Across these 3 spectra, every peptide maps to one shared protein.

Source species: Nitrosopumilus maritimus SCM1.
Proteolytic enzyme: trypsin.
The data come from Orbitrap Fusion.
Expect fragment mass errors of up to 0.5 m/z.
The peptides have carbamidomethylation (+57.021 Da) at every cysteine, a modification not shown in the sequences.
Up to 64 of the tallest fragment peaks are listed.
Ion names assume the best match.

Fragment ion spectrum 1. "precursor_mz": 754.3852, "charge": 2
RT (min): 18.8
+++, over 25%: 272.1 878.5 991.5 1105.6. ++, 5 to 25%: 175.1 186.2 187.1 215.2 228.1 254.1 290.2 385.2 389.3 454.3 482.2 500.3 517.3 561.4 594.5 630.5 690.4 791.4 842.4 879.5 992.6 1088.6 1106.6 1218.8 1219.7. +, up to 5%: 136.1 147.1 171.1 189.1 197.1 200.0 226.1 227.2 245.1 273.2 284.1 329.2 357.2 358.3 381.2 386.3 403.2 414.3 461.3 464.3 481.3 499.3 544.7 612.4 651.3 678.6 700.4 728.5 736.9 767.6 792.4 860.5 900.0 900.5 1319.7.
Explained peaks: 171.1 (b2-H2O+) | 175.1 (y1+) | 189.1 (b2+) | 272.1 (b3-H2O+ or y2-H2O+) | 290.2 (b3+ or y2+) | 385.2 (b4-H2O+) | 389.3 (y3+) | 403.2 (b4+) | 499.3 (b5-H2O+) | 500.3 (b5-NH3+) | 517.3 (b5+) | 561.4 (y5+) | 612.4 (b6-H2O+) | 630.5 (b6+) | 690.4 (y6+) | 700.4 (b7-NH3+) | 791.4 (y7+) | 792.4 (y7+ isotope) | 860.5 (y8-H2O+) | 878.5 (y8+) | 879.5 (y8+ isotope) | 991.5 (y9+) | 992.6 (y9+ isotope) | 1088.6 (y10-NH3+) | 1105.6 (y10+) | 1106.6 (y10+ isotope) | 1218.8 (y11+ or b12+) | 1319.7 (y12+)
Peptide: STTLNISTETAVDR (confidence 0.99)

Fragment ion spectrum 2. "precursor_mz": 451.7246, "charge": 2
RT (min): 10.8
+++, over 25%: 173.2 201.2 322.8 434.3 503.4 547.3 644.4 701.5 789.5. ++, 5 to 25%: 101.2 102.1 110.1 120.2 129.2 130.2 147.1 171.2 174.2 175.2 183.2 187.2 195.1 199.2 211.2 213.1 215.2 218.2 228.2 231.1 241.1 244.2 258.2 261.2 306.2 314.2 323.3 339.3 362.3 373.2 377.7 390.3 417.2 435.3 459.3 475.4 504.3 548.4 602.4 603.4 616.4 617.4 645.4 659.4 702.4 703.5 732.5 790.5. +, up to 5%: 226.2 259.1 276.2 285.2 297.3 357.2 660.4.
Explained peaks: 175.2 (y1+) | 231.1 (a2+) | 241.1 (b2-H2O+) | 259.1 (b2+) | 306.2 (y2+) | 322.8 (y5++) | 417.2 (y3-NH3+) | 434.3 (y3+) | 435.3 (y3+ isotope) | 547.3 (y4+) | 548.4 (y4+ isotope) | 644.4 (y5+) | 645.4 (y5+ isotope)
Peptide: EEPLQMR (confidence 0.99)

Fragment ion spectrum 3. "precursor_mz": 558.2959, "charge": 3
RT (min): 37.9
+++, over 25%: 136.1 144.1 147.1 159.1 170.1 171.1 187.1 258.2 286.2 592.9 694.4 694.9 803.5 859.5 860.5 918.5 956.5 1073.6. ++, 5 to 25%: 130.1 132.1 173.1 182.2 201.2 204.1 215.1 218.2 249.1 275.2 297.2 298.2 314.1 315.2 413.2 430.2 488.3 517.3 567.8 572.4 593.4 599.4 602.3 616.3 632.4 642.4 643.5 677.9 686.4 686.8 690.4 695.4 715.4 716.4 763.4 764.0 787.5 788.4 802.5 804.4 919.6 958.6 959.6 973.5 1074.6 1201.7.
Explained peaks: 130.1 (y1-NH3+) | 147.1 (y1+) | 159.1 (imm(W)) | 258.2 (a2+) | 275.2 (y2+) | 286.2 (b2+) | 430.2 (y8++) | 517.3 (y4+) | 632.4 (y5+) | 694.4 (y12++) | 715.4 (b5+) | 764.0 (b13++) | 787.5 (y13++) | 802.5 (y7+) | 859.5 (y8+) | 860.5 (y8+ isotope) | 958.6 (y9+) | 959.6 (y9+ isotope) | 1073.6 (y10+) | 1074.6 (y10+ isotope) | 1201.7 (y11+)
Peptide: VWWQDVGGLDEIKK (confidence 0.99)

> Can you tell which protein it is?
AAA family ATPase, CDC48 subfamily (Nmar_1223, A9A5W4).

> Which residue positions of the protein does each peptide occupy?
EEPLQMR (4-10), STTLNISTETAVDR (159-172), VWWQDVGGLDEIKK (449-462).

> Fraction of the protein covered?
5% of the sequence (35 out of 721 residues).